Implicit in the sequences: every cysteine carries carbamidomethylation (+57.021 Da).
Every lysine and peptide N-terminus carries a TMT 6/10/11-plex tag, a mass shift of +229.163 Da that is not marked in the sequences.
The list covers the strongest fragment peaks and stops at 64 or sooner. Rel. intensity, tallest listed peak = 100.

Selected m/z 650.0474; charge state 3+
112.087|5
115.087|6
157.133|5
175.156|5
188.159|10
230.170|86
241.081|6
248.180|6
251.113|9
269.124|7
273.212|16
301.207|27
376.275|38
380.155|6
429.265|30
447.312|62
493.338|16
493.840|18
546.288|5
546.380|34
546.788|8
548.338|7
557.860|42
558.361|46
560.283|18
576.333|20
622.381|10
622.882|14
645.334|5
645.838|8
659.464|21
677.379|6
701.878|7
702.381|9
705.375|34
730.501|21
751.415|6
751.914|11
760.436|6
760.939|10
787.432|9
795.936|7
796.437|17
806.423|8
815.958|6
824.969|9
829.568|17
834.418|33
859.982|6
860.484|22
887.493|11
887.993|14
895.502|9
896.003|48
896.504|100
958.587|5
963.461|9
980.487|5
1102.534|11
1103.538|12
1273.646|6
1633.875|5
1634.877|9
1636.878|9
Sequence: AQFEEERVALVAK
Estimated confidence: 99%
Molecular formula: C82[13C]8H148N20[15N]2O25
Calculated monoisotopic mass: 1947.1195 Da
Backbone bonds with an ion: 12 of 12
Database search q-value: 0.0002
Measured neutral mass: 1947.120 Da
Matched peaks: 230.170 whole tag; 447.312 y2+; 558.361 y8++ iso1; 557.860 y8++; 376.275 y1+; 705.375 b4+; 546.380 y3+; 834.418 b5+; 429.265 b2+; 301.207 b1+; 659.464 y4+; 730.501 y5+; 576.333 b3+; 560.283 b7++; 493.840 y7++ iso1; 829.568 y6+; 493.338 y7++; 273.212 a1+; 622.882 y9++ iso1; 1103.538 b7-NH3+ iso1; 1102.534 b7-NH3+; 751.914 b11++ iso1; 760.939 y11++ iso1; 622.381 y9++; 702.381 b10++ iso1; 963.461 b6+; 806.423 a5+; 645.838 b9++ iso1; 548.338 a3+; 701.878 b10++; 677.379 a4+; 760.436 y11++; 751.415 b11++; 815.958 y12-NH3++; 645.334 b9++; 112.087 Imm-R-NH3

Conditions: The proteins were cleaved with trypsin.